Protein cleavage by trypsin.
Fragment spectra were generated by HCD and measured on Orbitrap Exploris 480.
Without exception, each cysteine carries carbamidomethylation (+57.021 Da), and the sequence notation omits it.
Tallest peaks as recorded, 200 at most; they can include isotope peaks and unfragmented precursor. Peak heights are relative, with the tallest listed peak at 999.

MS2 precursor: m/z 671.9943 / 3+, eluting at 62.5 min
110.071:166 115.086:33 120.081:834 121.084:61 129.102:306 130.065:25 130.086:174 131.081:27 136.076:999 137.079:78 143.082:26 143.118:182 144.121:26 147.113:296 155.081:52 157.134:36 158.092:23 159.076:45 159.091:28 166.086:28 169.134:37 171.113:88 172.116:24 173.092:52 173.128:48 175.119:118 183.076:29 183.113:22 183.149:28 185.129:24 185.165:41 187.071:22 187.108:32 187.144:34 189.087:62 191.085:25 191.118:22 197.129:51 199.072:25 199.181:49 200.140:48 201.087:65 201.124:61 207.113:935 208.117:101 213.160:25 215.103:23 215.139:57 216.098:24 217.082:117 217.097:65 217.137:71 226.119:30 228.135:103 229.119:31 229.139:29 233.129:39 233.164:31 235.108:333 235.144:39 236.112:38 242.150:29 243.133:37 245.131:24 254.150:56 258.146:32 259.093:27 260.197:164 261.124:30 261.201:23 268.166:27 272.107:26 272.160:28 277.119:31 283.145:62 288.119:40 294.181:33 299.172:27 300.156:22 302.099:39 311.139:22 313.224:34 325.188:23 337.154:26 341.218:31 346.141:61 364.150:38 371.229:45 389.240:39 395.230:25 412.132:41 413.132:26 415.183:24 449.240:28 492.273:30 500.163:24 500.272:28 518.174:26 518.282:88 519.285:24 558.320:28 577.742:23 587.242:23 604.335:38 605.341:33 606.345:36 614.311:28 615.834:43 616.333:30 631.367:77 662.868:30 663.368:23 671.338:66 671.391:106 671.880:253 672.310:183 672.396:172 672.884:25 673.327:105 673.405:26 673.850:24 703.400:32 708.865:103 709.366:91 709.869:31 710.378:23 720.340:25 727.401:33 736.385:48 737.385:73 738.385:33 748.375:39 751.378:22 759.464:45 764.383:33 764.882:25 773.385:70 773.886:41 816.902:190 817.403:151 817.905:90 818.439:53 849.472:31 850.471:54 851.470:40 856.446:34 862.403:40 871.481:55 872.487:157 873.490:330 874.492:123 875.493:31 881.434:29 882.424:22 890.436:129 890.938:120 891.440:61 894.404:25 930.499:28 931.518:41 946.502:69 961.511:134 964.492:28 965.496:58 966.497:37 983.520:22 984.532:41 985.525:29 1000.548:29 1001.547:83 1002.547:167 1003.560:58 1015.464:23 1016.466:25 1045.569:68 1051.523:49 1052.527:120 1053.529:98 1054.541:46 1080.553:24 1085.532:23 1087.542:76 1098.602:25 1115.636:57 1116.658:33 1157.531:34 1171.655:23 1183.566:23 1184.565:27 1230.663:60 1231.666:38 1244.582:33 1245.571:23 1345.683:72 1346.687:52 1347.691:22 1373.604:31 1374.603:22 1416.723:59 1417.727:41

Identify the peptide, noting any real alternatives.
#1 AYFSEADDLENKIEEIK	99%

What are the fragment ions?
120.081 (immonium F), 121.084 (immonium F isotope), 129.102 (y1-18), 130.086 (y1-17), 136.076 (immonium Y), 137.079 (immonium Y isotope), 147.113 (y1), 159.076 (internal-AD-28), 173.092 (internal-EA-28), 183.076 (internal-EA-18), 187.071 (internal-AD), 189.087 (internal-SE-28), 199.072 (internal-SE-18), 201.087 (internal-EA), 201.124 (internal-DL-28), 207.113 (a2), 208.117 (a2 isotope), 215.139 (internal-LE-28), 217.082 (internal-SE), 217.097 (b2-18), 229.119 (internal-DL), 235.108 (b2), 236.112 (b2 isotope), 243.133 (internal-LE), 259.093 (internal-EE), 260.197 (y2), 261.201 (y2 isotope), 283.145 (internal-YF-28), 288.119 (internal-SEA), 302.099 (internal-ADD), 311.139 (internal-YF), 346.141 (internal-FSE-18), 364.150 (internal-FSE), 371.229 (y3-18), 389.240 (y3), 415.183 (internal-ADDL), 500.272 (y4-18), 518.282 (y4), 519.285 (y4 isotope), 558.320 (y9^2), 615.834 (y10^2), 616.333 (y10^2 isotope), 631.367 (y5), 708.865 (y12^2), 709.366 (y12^2 isotope), 709.869 (y12^2 2nd isotope), 759.464 (y6), 764.383 (y13-18^2), 764.882 (y13-18^2 isotope), 773.385 (y13^2), 773.886 (y13^2 isotope), 816.902 (y14^2), 817.403 (y14^2 isotope), 817.905 (y14^2 2nd isotope), 881.434 (y15-18^2), 890.436 (y15^2), 890.938 (y15^2 isotope), 891.440 (y15^2 2nd isotope), 984.532 (y8-18), 1002.547 (y8), 1098.602 (y9-17), 1115.636 (y9), 1230.663 (y10), 1231.666 (y10 isotope), 1345.683 (y11), 1346.687 (y11 isotope), 1347.691 (y11 2nd isotope), 1416.723 (y12), 1417.727 (y12 isotope)

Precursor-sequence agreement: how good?
That is an error of +1.6 ppm, since the calculated m/z is 671.9932.